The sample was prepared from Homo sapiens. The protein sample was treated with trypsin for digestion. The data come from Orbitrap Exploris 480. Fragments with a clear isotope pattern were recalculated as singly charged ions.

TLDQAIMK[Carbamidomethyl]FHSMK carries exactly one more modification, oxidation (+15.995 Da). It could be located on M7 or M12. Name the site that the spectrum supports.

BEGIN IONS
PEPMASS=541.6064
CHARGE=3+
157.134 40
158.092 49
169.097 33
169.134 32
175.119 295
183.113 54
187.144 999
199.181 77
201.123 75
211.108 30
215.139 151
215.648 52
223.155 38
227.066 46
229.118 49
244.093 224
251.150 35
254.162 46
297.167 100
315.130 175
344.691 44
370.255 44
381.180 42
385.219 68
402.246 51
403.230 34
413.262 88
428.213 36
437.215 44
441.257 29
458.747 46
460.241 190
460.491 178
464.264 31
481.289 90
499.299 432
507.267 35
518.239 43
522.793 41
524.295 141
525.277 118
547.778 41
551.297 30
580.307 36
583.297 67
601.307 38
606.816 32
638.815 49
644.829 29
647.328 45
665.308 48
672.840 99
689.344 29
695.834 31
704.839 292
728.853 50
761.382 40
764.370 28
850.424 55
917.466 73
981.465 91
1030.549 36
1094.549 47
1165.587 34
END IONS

The signal assigned to y4 at 518.239, y5 at 665.308 and y6 at 850.424 is compatible with M12 and not with M7. Position of the modification: M12. Written out: TLDQAIMK[Carbamidomethyl]FHSM[Oxidation]K.

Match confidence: 0.90
Ion assignments: [(187.144, "a2"), (215.139, "b2"), (315.130, "DQA internal"), (381.180, "y3"), (428.213, "LDQA internal"), (518.239, "y4"), (547.778, "y8²⁺"), (551.297, "y9-CH4SO²⁺"), (583.297, "y9²⁺"), (601.307, "y5-CH4SO"), (638.815, "y10-NH3²⁺"), (647.328, "y10²⁺"), (665.308, "y5"), (672.840, "y11-CH4SO²⁺"), (695.834, "y11-H2O²⁺"), (704.839, "y11²⁺"), (761.382, "y12²⁺"), (850.424, "y6"), (917.466, "y7-CH4SO"), (981.465, "y7"), (1030.549, "y8-CH4SO"), (1094.549, "y8"), (1165.587, "y9")]